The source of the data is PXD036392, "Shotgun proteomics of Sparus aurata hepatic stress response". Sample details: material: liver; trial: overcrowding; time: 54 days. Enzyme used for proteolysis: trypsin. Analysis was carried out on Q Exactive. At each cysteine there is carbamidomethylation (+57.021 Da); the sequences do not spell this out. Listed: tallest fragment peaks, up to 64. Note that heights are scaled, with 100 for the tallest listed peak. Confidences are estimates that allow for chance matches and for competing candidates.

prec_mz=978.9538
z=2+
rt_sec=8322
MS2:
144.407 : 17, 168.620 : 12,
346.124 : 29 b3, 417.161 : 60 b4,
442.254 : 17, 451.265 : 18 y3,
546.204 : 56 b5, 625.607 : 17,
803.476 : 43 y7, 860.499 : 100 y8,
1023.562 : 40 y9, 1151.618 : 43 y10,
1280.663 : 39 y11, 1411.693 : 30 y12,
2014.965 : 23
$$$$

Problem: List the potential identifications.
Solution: (+42.01)-STDAEMEQYGPAAIYLR
Match confidence: 0.99

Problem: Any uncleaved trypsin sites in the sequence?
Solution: None.

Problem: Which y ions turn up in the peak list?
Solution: y3, y7, y8, y9, y10, y11 and y12.

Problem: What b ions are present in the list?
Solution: b3, b4 and b5.

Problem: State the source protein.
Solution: Myosin, heavy chain b (LOC115575694, A0A671WW60), residues 2 to 18; number of other genes with the same peptide: 1.